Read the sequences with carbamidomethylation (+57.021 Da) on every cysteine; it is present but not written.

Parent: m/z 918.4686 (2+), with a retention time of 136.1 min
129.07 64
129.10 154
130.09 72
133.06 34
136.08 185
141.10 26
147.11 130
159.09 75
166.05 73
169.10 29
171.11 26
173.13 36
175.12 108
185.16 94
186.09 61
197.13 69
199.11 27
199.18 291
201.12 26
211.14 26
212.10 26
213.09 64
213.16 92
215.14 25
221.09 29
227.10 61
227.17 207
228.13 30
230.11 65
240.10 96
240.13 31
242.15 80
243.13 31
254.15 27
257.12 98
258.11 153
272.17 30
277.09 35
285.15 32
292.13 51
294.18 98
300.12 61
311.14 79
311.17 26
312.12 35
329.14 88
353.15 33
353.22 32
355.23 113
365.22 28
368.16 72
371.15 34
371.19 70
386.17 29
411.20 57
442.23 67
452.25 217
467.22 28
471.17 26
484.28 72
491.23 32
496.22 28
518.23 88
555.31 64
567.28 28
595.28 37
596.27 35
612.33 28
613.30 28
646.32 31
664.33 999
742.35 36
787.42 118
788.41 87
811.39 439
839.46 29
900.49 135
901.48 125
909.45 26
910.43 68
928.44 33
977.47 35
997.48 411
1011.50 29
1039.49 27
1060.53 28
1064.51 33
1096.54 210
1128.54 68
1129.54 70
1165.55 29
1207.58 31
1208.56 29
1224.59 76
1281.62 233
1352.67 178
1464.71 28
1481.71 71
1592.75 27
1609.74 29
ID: IIQQ(deam)AGQVWFPDSAFK (prob. 99%)
Molecular formula: C87H126N20O24; Explained intensity: 66%; Cleavages seen: 14 of 15; Protein: Acetyl-CoA carboxylase 1 (Acaca, Q5SWU9); Location: 2009-2024; Organism: Mus musculus; Residues the ladder does not order: none
Fragment assignments:
129.07  internal AG
129.10  y1-H2O
130.09  y1-NH3
147.11  y1
159.09  imm. W
186.09  internal GQ
199.18  a2
213.09  internal PD
227.17  b2
228.13  internal QV
230.11  internal QQ(deam)-CO
242.15  internal IQ
257.12  internal AGQ
258.11  internal QQ(deam)
285.15  internal GQV
294.18  y2
300.12  internal PDS
329.14  internal QQ(deam)A
355.23  b3
365.22  y3
371.15  internal PDSA
371.19  internal IQQ(deam)
386.17  internal QQ(deam)AG
442.23  internal IQQ(deam)A
452.25  y4
484.28  b4
518.23  internal PDSAF
555.31  b5
567.28  y5
612.33  b6
646.32  y6-H2O
664.33  y6
811.39  y7
839.46  b8
909.45  p-H2O^2
997.48  y8
1096.54  y9
1207.58  y10-NH3
1224.59  y10
1281.62  y11
1352.67  y12
1481.71  y13
1592.75  y14-NH3

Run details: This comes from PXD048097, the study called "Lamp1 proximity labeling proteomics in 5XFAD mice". This sample is of Mus musculus origin. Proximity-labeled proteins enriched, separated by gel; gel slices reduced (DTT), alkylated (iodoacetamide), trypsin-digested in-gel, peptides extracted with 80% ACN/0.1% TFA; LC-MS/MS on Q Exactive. Proteolytic enzyme: trypsin. Fragmentation: HCD; instrument: Q Exactive.